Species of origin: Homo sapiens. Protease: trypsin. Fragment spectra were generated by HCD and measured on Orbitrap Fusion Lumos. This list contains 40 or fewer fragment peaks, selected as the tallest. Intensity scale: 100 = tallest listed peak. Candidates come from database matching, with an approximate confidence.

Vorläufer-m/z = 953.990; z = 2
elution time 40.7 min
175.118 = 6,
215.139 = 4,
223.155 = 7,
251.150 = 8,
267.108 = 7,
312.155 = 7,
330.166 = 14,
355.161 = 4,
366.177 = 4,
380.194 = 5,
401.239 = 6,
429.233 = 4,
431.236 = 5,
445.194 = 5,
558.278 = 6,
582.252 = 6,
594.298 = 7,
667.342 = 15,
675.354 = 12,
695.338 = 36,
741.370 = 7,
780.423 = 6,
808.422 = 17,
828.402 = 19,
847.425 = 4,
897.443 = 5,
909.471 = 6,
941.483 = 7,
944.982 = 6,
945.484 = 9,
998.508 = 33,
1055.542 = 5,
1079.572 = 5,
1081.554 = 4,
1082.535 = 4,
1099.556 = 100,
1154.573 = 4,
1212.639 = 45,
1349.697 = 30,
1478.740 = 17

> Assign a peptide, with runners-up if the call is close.
ITDVEHITGLSFYQQR [99%]

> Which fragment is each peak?
175.12 = y1, 215.14 = b2, 223.16 = HI-CO internal, 251.15 = HI internal, 267.11 = EH internal, 312.16 = b3-H2O, 330.17 = b3, 366.18 = VEH internal, 380.19 = EHI internal, 401.24 = a4, 429.23 = b4, 431.24 = y3, 445.19 = TDVE internal, 558.28 = b5, 594.30 = y4, 667.34 = a6, 675.35 = y11++, 695.34 = b6, 741.37 = y5, 780.42 = a7, 808.42 = b7, 828.40 = y6, 897.44 = y15++, 909.47 = b8, 941.48 = y7, 944.98 = p-H2O++, 945.48 = p-NH3++, 998.51 = y8, 1079.57 = b10, 1081.55 = y9-H2O, 1082.54 = y9-NH3, 1099.56 = y9, 1212.64 = y10, 1349.70 = y11, 1478.74 = y12

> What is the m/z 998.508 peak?
m/z 998.508 represents y8, namely the last 8 residues (GLSFYQQR), charge 1+.

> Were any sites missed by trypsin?
No, none.